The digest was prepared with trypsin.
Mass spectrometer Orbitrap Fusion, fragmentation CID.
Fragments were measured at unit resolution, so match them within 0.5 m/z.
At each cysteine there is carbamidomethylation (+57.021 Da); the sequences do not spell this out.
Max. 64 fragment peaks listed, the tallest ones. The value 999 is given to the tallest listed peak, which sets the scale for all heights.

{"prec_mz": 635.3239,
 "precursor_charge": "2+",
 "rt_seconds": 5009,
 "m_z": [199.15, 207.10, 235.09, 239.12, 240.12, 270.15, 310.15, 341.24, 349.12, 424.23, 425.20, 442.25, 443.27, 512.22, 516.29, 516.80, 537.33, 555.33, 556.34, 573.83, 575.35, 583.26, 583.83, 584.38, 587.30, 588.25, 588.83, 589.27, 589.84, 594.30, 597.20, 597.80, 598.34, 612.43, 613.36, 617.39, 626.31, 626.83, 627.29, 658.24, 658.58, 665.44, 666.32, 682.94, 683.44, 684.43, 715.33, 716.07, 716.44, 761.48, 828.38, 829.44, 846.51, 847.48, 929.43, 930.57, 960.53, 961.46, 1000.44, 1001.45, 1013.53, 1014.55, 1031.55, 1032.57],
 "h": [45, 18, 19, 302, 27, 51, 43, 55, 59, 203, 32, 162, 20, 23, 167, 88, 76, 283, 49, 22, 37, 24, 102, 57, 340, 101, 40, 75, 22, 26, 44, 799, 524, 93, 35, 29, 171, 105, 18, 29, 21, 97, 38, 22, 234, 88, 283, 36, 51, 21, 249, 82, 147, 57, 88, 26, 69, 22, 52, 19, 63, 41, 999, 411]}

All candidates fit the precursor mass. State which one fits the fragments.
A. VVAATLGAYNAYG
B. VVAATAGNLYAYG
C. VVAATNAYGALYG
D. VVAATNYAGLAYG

Best fit: A
Matched fragment ions of the b and y series: 19 for A, 12 for B, 12 for C and 13 for D.

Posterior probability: 99%
Peak assignments: 1031.55 (b11), 1032.57 (b11 iso1), 587.30 (y5), 239.12 (y2), 555.33 (b6), 715.33 (y7), 828.38 (y8), 683.44 (b8), 424.23 (y4 or b5-18), 626.31 (prec-18^2+), 442.25 (b5), 846.51 (b9), 588.25 (y5 iso1), 665.44 (b8-18), 612.43 (b7), 929.43 (y9), 684.43 (b8 iso1), 829.44 (y8 iso1), 537.33 (b6-18), 960.53 (b10), 1013.53 (b11-18), 847.48 (b9 iso1), 584.38 (a7), 341.24 (b4), 1000.44 (y10), 270.15 (b3), 556.34 (b6 iso1), 199.15 (b2), 310.15 (y3), 666.32 (b8-18 iso1), 613.36 (b7 iso1), 658.24 (y6), 594.30 (b7-18), 930.57 (y9 iso1), 961.46 (b10 iso1), 443.27 (b5 iso1), 1001.45 (y10 iso1)